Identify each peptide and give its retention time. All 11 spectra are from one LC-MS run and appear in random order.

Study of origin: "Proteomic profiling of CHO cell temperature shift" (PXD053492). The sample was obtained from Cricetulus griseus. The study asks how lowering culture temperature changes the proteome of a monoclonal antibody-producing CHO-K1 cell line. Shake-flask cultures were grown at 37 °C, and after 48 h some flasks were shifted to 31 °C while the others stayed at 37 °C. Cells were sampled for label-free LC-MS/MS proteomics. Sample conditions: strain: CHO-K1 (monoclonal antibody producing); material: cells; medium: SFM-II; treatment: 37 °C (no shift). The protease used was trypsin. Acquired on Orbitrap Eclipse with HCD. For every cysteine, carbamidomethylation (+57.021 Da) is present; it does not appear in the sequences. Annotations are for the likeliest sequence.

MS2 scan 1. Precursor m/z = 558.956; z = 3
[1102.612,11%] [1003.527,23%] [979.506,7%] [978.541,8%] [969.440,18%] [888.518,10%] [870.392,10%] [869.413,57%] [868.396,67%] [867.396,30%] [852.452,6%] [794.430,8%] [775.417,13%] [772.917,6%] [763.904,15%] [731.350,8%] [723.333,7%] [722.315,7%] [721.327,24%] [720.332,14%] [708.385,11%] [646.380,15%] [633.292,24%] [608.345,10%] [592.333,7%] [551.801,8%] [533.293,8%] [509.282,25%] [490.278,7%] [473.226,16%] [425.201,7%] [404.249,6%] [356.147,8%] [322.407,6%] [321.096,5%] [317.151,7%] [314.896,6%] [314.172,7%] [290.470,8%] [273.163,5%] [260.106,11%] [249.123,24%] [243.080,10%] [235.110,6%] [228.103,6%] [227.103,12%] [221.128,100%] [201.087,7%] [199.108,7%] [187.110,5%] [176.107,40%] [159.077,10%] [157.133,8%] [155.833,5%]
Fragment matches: b2-NH3 243.080, b2 260.106, y3 404.249, y4 533.293, y9^2 551.801, y10^2 608.345, y5 646.380, y12^2 708.385, y13-NH3^2 763.904, y6 775.417, y7 888.518, y8 1003.527, y9 1102.612
Proposed peptide: MQEALVDLELEKEK
Conf.: 99%
Elution time: 73.0 minutes

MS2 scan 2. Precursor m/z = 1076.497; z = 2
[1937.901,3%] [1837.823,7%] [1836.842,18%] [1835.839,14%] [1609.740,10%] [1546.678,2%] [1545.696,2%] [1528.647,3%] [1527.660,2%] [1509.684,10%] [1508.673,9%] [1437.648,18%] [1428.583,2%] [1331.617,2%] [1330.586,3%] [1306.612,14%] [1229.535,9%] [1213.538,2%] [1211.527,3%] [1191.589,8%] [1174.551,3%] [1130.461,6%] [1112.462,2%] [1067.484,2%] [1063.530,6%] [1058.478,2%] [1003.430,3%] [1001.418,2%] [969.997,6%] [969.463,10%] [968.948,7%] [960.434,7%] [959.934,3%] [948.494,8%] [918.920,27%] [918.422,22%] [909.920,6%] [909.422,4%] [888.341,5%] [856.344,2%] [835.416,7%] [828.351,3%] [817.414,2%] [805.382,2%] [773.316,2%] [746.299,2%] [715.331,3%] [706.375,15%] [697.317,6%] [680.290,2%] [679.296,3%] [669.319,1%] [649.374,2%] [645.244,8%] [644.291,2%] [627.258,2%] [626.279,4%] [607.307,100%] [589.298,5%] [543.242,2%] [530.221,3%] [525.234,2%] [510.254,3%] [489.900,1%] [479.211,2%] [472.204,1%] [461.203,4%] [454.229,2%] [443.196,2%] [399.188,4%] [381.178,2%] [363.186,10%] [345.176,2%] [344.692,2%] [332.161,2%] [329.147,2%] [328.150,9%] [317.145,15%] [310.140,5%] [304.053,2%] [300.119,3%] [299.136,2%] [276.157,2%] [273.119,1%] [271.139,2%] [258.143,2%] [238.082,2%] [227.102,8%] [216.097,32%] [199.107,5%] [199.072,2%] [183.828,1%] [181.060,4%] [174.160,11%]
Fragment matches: b2-NH3 199.072, int TP 199.107, b2 216.097, int PE 227.102, y2-H2O 258.143, y2 276.157, b3-H2O 299.136, b3-NH3 300.119, int TPE-H2O 310.140, b3 317.145, int TPE 328.150, int PFS 332.161, y3-H2O 345.176, y3 363.186, int PETA 399.188, int PFSE 461.203, int DQDL 472.204, y4 510.254, b5-H2O 525.234, b5 543.242, y5-H2O 589.298, y5 607.307, b6-H2O 626.279, b6-NH3 627.258, b6 644.291, b7-H2O 697.317, y6 706.375, b7 715.331, y14^2 805.382, y7-H2O 817.414, b8-H2O 828.351, y7 835.416, y16-H2O^2 909.422, y16-NH3^2 909.920, y16^2 918.422, y16^2 iso1 918.920, y8 948.494, y17-H2O^2 959.934, y17-NH3^2 960.434, y17^2 968.948, y9 1063.530, parent-H2O^2 1067.484, y10-NH3 1174.551, y10 1191.589, y11 1306.612, b13-H2O 1428.583, y12 1437.648, y13 1508.673, y13 iso1 1509.684, b14-H2O 1527.660, b14-NH3 1528.647, y14 1609.740, y16 1835.839, y16 iso1 1836.842
Proposed peptide: SQTPETAMDQDLEVPFSEK
Conf.: 90%
Elution time: 92.4 minutes

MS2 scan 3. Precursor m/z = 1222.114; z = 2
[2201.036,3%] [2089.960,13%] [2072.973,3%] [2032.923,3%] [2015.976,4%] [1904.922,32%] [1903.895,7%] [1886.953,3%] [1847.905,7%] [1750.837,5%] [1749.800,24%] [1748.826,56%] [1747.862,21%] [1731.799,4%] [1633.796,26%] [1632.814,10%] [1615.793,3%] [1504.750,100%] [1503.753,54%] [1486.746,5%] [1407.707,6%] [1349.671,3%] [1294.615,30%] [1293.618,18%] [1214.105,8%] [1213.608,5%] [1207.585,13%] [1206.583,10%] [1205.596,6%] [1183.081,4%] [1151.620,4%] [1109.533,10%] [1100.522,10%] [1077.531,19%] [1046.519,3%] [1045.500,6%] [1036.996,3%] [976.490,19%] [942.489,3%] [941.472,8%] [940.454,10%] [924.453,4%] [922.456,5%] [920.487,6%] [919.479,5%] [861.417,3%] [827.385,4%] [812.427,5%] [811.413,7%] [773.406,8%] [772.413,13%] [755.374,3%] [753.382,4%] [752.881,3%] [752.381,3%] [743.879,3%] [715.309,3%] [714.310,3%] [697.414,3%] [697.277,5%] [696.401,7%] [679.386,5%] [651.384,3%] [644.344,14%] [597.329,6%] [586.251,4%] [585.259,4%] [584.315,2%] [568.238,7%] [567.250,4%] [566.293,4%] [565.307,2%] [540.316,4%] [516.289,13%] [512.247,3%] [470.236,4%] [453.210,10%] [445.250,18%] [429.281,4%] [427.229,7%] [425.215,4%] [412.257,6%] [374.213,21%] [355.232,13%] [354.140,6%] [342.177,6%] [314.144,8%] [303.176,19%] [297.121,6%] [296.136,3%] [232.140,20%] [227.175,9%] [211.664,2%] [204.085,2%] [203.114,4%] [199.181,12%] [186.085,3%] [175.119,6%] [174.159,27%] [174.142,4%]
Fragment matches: y1 175.119, a2 199.181, b2 227.175, y2 232.140, y3 303.176, int QGQ 314.144, int GQGV 342.177, b3 355.232, y4 374.213, b4 412.257, int IQGQ 427.229, y5 445.250, y6 516.289, b5 540.316, b6 597.329, y7 644.344, b7-NH3 679.386, b7 696.401, y15-NH3^2 743.879, y15^2 752.381, y15^2 iso1 752.881, y15^2 iso2 753.382, y8-NH3 755.374, y8 772.413, y9 919.479, b9-H2O 922.456, y10 976.490, y11 1077.531, y22-NH3^2 1100.522, y12 1206.583, y12 iso1 1207.585, parent-NH3^2 1213.608, parent-NH3^2 iso1 1214.105, y13 1293.618, b13-NH3 1349.671, y15-NH3 1486.746, y15 1503.753, y16-NH3 1615.793, y16 1632.814, y19 1903.895
Proposed peptide: IIQGQGVDEPLSETGFQQAAAAGR
Conf.: 99%
Elution time: 84.3 minutes

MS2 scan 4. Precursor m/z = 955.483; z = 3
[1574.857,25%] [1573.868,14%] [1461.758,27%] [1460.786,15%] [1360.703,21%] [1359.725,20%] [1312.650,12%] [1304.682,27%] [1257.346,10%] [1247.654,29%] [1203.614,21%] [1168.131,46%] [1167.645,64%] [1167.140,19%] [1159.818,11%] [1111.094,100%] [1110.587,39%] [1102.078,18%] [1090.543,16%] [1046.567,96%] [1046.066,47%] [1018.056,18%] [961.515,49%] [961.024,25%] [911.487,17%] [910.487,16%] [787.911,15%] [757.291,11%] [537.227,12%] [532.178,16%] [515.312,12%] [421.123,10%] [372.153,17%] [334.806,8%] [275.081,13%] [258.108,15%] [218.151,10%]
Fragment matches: y2 218.151, b3 258.108, b4 372.153, b5 532.178, b7-NH3 757.291, y16^2 910.487, y17^2 961.024, y19^2 1046.066, y19^2 iso1 1046.567, y9 1090.543, y20-NH3^2 1102.078, y20^2 1110.587, y20^2 iso1 1111.094, y21^2 1167.140, y10 1203.614, y12 1359.725, y13 1460.786, y14 1573.868
Proposed peptide: GAENCLEGLTFVITGVLESIEREEAK
Conf.: 99%
Elution time: 142.8 minutes

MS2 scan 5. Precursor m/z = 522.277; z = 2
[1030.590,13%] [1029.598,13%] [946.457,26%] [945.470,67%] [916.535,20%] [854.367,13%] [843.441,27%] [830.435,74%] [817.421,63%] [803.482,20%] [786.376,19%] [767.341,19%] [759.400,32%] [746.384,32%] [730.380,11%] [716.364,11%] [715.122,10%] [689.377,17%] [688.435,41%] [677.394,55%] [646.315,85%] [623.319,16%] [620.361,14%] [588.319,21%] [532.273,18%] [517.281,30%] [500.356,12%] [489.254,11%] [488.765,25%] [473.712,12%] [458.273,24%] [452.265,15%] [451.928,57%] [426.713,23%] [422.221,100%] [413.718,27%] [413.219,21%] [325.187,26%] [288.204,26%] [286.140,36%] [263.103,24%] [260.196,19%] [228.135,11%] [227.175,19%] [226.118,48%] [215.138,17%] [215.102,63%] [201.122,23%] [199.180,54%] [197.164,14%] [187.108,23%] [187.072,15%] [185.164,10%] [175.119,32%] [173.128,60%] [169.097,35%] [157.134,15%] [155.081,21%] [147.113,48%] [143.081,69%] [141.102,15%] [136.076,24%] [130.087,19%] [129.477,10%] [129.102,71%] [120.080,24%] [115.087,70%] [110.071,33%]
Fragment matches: y1-H2O 129.102, y1-NH3 130.087, y1 147.113, a2 173.128, b2 201.122, y2 260.196, y8-H2O^2 413.219, y8-NH3^2 413.718, y8^2 422.221, y4 517.281, y5 588.319, y6 689.377, y7 746.384, y8 843.441
Proposed peptide: SLPGTAPCLK
Conf.: 99%
Elution time: 52.2 minutes

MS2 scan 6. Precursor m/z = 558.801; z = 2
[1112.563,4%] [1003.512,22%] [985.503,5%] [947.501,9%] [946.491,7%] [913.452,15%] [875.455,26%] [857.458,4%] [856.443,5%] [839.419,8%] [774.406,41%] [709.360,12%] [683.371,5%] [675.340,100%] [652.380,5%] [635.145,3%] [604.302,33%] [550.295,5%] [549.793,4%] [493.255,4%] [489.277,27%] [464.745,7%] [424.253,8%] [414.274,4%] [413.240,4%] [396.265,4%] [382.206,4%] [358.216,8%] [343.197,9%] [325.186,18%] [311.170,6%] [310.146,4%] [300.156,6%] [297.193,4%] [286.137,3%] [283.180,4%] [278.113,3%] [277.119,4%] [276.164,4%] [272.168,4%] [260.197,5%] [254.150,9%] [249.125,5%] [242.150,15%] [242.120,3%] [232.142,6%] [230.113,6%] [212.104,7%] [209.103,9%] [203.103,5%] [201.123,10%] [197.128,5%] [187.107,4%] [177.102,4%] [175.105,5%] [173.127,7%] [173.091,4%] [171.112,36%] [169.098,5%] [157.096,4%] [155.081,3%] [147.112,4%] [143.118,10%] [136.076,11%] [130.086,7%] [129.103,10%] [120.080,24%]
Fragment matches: a2 143.118, int AT-H2O 155.081, b2 171.112, int AT 173.091, int TV-CO 173.127, int TV 201.123, int GAT-H2O 212.104, int GAT 230.113, y2 232.142, b3 242.150, int VAD 286.137, b4-H2O 325.186, b4 343.197, b5-H2O 424.253, y10-H2O^2 464.745, y5 489.277, y11-H2O^2 493.255, parent-H2O^2 549.793, parent-NH3^2 550.295, y6 604.302, y7 675.340, y8 774.406, y9 875.455, y10 946.491, y11-H2O 985.503, y11 1003.512
Proposed peptide: LGATVADSGIGR
Conf.: 99%
Elution time: 50.5 minutes

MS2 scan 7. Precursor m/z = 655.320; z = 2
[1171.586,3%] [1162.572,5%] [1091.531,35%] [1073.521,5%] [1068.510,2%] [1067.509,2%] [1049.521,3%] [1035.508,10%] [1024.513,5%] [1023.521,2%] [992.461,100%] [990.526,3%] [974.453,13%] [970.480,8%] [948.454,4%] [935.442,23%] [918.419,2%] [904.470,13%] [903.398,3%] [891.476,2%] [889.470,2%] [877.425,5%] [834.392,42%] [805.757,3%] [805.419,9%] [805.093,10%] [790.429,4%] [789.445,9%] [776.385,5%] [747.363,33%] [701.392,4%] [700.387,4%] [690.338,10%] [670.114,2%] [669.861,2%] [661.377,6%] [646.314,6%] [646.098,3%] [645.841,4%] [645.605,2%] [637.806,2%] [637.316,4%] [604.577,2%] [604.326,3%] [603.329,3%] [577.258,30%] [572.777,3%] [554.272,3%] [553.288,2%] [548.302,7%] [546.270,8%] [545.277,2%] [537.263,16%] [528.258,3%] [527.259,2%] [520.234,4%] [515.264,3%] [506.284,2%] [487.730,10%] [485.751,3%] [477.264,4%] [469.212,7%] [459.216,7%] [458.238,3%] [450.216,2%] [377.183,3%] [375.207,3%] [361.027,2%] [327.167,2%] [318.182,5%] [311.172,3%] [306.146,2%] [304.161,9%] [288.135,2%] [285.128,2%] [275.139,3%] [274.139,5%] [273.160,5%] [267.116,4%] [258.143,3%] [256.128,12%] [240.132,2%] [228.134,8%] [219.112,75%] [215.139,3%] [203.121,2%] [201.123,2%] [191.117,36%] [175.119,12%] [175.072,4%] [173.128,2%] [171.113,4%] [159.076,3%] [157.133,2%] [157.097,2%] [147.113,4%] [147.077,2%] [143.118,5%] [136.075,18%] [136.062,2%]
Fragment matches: int AV-CO 143.118, int VG 157.097, int GT 159.076, int AV 171.113, y1 175.119, a2 191.117, b2 219.112, int AVG 228.134, int VGT-H2O 240.132, int VGT 258.143, y2 304.161, b3 318.182, b4 375.207, b5-H2O 458.238, y9-H2O^2 459.216, y10-H2O^2 487.730, y4 520.234, y11-H2O^2 537.263, b6-H2O 545.277, y11^2 546.270, y12-H2O^2 572.777, y5 577.258, parent-H2O^2 646.314, y6 690.338, y7 747.363, y8 834.392, y9-NH3 918.419, y9 935.442, y10-H2O 974.453, y10 992.461, y11-H2O 1073.521, y11 1091.531, y12 1162.572
Proposed peptide: FAVGTSGLGSEER
Conf.: 99%
Elution time: 59.3 minutes

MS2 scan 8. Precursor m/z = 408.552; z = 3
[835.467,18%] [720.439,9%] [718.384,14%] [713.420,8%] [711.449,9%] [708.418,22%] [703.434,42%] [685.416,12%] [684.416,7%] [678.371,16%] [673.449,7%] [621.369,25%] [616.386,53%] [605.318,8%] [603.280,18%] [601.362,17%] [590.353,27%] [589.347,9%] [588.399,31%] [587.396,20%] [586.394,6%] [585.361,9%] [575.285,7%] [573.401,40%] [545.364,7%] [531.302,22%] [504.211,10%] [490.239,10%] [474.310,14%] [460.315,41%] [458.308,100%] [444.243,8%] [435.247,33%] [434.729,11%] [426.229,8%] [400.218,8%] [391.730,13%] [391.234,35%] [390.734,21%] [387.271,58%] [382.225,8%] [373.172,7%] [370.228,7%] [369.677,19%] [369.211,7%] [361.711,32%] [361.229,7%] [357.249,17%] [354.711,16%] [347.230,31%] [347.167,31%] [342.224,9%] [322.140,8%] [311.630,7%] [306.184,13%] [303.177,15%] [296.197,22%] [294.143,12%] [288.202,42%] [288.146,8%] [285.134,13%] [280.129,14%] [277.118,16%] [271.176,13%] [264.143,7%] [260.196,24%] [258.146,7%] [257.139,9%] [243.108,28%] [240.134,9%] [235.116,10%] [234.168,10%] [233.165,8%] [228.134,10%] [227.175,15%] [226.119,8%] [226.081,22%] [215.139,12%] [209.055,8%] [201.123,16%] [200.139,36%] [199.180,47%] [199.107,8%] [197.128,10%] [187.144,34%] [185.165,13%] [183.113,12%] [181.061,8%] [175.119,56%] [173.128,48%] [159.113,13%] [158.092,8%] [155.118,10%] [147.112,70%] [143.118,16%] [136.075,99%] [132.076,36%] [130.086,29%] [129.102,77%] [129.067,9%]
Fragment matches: imm(Y) 136.075, y1-NH3 158.092, y1 175.119, y2-NH3 271.176, y2 288.202, int EKD 373.172, y3 387.271, y4 458.308, b4 504.211, a5 575.285, b5 603.280, y5 621.369, y6 720.439, y7 835.467
Proposed peptide: MEKDVYAVLR
Conf.: 99%
Elution time: 56.3 minutes

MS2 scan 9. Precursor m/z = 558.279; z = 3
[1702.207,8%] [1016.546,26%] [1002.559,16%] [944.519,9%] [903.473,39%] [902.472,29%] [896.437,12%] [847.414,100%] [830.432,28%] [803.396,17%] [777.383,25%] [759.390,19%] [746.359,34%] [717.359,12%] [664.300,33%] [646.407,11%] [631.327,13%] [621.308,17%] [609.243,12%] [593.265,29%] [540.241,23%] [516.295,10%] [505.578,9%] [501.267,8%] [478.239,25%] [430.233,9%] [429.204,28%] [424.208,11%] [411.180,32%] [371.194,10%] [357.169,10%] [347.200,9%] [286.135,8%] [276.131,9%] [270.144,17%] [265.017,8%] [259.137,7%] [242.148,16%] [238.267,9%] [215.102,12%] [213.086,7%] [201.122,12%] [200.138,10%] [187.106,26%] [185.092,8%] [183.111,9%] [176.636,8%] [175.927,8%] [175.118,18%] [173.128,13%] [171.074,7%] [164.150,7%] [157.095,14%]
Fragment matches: y1 175.118, y2-NH3 259.137, y3 347.200, y4 478.239, y5 593.265, b5 621.308, y6 664.300, y7 777.383, b7 896.437
Proposed peptide: NQHLQFQLADMATR
Conf.: 99%
Elution time: 72.0 minutes

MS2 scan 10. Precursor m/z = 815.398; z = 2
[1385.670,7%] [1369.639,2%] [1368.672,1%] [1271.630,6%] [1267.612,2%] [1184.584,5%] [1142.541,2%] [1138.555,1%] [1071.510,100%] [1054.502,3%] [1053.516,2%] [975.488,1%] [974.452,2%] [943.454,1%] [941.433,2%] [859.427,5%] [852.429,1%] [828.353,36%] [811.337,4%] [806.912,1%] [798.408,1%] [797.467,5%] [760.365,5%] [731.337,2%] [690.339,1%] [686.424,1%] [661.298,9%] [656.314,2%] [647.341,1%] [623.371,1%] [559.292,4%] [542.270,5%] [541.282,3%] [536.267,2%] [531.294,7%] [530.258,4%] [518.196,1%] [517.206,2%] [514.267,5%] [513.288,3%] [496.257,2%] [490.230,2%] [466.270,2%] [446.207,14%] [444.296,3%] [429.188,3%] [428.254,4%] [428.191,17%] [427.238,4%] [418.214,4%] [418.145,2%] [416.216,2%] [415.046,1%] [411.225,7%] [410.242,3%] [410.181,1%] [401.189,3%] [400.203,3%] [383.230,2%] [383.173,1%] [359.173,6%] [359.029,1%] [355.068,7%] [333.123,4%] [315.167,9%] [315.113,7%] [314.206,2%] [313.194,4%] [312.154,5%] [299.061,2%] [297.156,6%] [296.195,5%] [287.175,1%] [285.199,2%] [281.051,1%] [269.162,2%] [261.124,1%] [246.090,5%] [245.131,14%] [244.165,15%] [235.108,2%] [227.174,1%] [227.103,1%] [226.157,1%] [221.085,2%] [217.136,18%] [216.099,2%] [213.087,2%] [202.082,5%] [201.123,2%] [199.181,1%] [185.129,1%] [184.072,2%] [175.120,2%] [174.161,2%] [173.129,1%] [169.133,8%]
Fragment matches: int SL-CO 173.129, int NS-H2O 184.072, int SL 201.123, int NS 202.082, int PD 213.087, a2 217.136, y2-H2O 226.157, y2 244.165, b2 245.131, int MN 246.090, int NSL-H2O 297.156, int PDV 312.154, int MNS-H2O 315.113, int NSL 315.167, int MNS 333.123, b3 359.173, int PDVV 411.225, y4 416.216, a4 418.214, b4-H2O 428.191, b4-NH3 429.188, b4 446.207, y5 530.258, a5 531.294, y10^2 536.267, b5-H2O 541.282, b5-NH3 542.270, b5 559.292, y6 661.298, y7 760.365, b8-H2O 852.429, y8 859.427, y9 974.452, y10-H2O 1053.516, y10-NH3 1054.502, y10 1071.510, y11 1184.584, b12 1271.630, y13 1385.670
Proposed peptide: IMNSLPDVVMNGDPK
Conf.: 99%
Elution time: 86.2 minutes

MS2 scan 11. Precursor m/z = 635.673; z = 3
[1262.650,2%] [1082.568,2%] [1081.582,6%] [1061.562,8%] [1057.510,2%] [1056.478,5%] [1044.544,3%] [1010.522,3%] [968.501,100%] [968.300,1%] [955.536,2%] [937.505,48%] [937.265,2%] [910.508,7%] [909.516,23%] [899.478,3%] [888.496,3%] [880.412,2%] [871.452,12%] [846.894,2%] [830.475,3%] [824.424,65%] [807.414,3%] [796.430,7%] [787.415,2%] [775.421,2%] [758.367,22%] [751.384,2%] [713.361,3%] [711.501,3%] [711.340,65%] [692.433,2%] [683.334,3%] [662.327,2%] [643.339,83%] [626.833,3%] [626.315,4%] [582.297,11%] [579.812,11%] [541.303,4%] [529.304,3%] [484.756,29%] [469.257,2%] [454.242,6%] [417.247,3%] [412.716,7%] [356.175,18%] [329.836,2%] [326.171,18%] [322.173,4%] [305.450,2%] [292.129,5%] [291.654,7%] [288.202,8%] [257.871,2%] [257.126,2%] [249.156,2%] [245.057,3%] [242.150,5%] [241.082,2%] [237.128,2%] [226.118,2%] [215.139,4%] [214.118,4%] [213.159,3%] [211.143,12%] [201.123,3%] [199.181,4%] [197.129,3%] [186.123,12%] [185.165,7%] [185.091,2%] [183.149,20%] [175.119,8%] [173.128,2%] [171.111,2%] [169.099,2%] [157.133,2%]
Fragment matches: int AP 169.099, y1 175.119, int LP-CO 183.149, int LP 211.143, y2 288.202, b5^2 291.654, y5^2 322.173, int PLD 326.171, b6^2 356.175, b7^2 412.716, y3 417.247, b4 454.242, b8^2 469.257, y8^2 484.756, y9^2 541.303, b5 582.297, y5-NH3 626.315, y5 643.339, b6 711.340, y6 758.367, a7 796.430, b7 824.424, y7 871.452, a8 909.516, b8 937.505, y8 968.501, y9 1081.582
Proposed peptide: RAPEQELLPLDPEEIR
Conf.: 99%
Elution time: 87.1 minutes